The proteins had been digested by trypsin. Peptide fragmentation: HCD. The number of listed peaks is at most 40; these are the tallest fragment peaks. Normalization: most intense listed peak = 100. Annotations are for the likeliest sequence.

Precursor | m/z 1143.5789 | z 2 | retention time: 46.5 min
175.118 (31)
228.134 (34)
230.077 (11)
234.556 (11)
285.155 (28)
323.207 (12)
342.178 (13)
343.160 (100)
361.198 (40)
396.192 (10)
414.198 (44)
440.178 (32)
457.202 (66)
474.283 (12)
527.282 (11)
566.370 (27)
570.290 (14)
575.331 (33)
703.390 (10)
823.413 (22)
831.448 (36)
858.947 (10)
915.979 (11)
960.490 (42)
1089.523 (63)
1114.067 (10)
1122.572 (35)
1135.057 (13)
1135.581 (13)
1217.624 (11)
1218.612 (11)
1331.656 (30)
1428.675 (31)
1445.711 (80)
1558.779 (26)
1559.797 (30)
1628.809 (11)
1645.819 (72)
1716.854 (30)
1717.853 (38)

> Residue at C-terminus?
It is arginine (R).

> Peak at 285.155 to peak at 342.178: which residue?
Gap 57.023: glycine (G), residue mass 57.021.

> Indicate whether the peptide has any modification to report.
Yes, as follows: carbamylation on the N-terminus.

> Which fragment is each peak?
175.118 y(1) +R, 361.198 y(2) +W, 474.283 y(3) +I, 575.331 y(4) +T, 703.390 y(5) +Q, 831.448 y(6) +Q, 960.490 y(7) +E, 1089.523 y(8) +E, 1217.624 y(9) +K, 1331.656 y(10) +N, 1445.711 y(11) +N, 1558.779 y(12) +I, 1645.819 y(13) +S, 823.413 y(13)^2+, 1716.854 y(14) +A, 858.947 y(14)^2+, 228.134 b(2) +[+43.0058]-AL, 285.155 b(3) +G, 342.178 b(4) +G, 457.202 b(5) +D, 570.290 b(6) +L, 1428.675 y(11)-NH3, 1628.809 y(13)-NH3, 1135.057 parent-NH3^2+, 230.077 GGD internal, 343.160 LGGD internal, 1717.853 y(14) isotope

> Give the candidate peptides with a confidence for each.
[+43.0058]-ALGGDLASINNKEEQQTIWR, 99%

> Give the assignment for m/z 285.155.
That's b(3) at m/z 285.155, in other words the first 3 residues (ALG), charge 1+.